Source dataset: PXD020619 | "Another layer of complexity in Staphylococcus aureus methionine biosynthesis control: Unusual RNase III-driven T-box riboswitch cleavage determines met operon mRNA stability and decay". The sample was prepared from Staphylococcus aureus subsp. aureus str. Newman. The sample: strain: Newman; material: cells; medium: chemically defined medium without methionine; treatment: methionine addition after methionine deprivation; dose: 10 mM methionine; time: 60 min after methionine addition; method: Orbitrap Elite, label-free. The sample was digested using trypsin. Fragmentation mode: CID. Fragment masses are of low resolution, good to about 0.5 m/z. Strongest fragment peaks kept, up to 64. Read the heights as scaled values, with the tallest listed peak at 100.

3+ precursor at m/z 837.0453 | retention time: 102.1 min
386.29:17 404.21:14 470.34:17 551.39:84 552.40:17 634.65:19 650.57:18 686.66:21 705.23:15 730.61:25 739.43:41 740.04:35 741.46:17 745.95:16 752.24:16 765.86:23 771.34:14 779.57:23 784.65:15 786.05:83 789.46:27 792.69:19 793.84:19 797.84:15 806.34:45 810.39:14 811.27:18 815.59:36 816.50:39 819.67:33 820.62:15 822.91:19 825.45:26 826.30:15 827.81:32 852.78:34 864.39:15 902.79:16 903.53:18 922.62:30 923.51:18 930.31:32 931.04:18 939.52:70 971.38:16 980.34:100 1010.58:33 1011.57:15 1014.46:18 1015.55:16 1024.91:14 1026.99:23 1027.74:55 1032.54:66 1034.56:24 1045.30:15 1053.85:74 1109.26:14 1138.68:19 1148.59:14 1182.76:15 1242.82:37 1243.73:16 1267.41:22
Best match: NAGVDM[+15.9949]TTPEPIEQAC[+57.0215]EVFEQK
Match confidence: confident, 99%
Also possible: none
Elemental formula: C105H165N27O40S2
Precursor mass error: -0.3 ppm
Organism: Staphylococcus aureus
Order not shown by the fragments: N1-D5, M6-T8, P11-E13, E20-K22
Matched peaks: 980.34 = b18^2+, 551.39 = y4, 786.05 = b15^2+, 1053.85 = b19^2+, 939.52 = y7, 1032.54 = b10, 806.34 = b8, 739.43 = y12^2+, 852.78 = y14^2+, 1010.58 = y8, 930.31 = b17^2+, 789.46 = b8-NH3, 730.61 = y12-H2O^2+, 779.57 = y6, 1026.99 = y17^2+, 686.66 = b13^2+, 1138.68 = y9, 650.57 = y5, 903.53 = b9, 552.40 = y4 M+1, 741.46 = b14-H2O^2+, 386.29 = y3-H2O, 470.34 = y7^2+, 1011.57 = y8 M+1, 1109.26 = b20-H2O^2+